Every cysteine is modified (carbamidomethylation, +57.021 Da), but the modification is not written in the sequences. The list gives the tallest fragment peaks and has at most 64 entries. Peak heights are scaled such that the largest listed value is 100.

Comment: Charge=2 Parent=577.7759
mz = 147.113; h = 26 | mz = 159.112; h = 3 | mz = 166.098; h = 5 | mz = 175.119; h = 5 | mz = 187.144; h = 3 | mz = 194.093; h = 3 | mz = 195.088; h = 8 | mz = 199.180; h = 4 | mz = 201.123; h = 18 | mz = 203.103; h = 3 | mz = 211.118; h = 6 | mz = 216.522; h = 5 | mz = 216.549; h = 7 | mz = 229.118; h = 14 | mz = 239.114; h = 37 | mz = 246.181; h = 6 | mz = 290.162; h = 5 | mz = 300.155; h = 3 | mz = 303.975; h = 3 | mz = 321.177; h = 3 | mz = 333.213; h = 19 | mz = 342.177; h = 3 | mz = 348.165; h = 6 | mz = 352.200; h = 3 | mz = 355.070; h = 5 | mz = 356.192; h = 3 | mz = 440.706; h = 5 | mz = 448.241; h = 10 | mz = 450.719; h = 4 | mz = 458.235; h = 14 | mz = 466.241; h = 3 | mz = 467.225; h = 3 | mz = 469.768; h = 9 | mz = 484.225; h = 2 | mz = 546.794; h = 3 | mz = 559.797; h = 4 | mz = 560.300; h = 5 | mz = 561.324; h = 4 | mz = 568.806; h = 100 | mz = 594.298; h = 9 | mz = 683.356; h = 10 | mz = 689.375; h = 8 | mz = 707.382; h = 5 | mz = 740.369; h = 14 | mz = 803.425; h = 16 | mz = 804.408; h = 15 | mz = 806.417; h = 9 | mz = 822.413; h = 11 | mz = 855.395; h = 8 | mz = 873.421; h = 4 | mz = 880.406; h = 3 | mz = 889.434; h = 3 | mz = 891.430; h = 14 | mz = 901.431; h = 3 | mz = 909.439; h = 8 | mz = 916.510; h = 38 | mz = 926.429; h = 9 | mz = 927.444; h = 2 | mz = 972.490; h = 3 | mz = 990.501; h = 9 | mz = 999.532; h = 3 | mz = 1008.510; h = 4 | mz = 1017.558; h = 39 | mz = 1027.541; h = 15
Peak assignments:
201.123	a2
229.118	b2
740.369	y8
458.235	y4
926.429	y10
855.395	y9
175.119	y1
342.177	y7^2+
300.155	b3
Peptide call: DLADGPGAPADR
How sure: very strong
Runners-up: none close
PTMs: none; Molecular formula: C47H75N15O19; Monoisotopic mass: 1153.5364 Da; Mass error: +0.8 ppm; Residues whose order the peaks leave open: D1-L2, P6-A8, P9-D11
Apparently also in the isolation window: HTLNQIDSVK, 2+, precursor 577.81. Ions: y1 147.113, b2 239.114, y2 246.181, y3 333.213, b3 352.200, y4 448.241, b4 466.241, y5 561.324, b5 594.298, b6 707.382, y7 803.425, b7 822.413, b8 909.439, y8 916.510, b9 1008.510, y9 1017.558

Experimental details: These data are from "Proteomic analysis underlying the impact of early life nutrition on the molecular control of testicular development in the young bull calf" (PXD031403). This one is from Bos taurus. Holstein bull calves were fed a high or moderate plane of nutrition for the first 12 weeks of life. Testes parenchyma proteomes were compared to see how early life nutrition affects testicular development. Sample details: material: testes parenchyma. For digestion, trypsin was used. Peptides were fragmented with HCD and the spectra were recorded on Q Exactive.